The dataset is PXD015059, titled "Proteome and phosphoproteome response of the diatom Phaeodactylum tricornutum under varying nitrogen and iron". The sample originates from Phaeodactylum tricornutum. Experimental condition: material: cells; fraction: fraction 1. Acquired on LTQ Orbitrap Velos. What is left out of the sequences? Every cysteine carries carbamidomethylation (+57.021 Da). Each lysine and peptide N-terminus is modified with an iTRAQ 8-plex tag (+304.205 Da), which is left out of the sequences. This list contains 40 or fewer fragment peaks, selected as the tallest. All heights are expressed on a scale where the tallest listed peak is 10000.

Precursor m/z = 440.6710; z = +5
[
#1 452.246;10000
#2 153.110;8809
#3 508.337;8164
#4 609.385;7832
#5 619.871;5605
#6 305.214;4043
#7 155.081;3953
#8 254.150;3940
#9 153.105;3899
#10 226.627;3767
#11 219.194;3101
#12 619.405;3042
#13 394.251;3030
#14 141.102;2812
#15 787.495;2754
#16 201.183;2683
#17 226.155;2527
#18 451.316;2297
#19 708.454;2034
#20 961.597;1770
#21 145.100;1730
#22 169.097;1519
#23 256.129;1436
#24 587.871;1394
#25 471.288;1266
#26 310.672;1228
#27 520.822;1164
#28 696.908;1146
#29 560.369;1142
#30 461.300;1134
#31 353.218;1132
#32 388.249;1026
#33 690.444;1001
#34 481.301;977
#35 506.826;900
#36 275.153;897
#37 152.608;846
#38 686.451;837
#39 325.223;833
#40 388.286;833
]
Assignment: M(ox)PASVKPGVVTGK - 99%
PTMs: oxidation on M1
Mass error: -1.8 ppm
Bond coverage: 7 of 12
Measured neutral mass: 2198.319 Da
Order taken from the database: P2-K6, P7-G8
Labelled peaks: [(451.316, "y1"), (508.337, "y2"), (609.385, "y3"), (708.454, "y4"), (961.597, "y7"), (481.301, "y7++"), (452.246, "b1"), (619.871, "b6++"), (696.908, "b8++"), (690.444, "y4-H2O"), (141.102, "int(PA-CO)"), (155.081, "int(PG)"), (169.097, "int(PA)"), (254.150, "int(PGV)"), (256.129, "int(PAS)"), (353.218, "int(PGVV)"), (619.405, "int(SVK)"), (686.451, "int(VKPG)"), (787.495, "int(PASVK)"), (305.214, "whole tag")]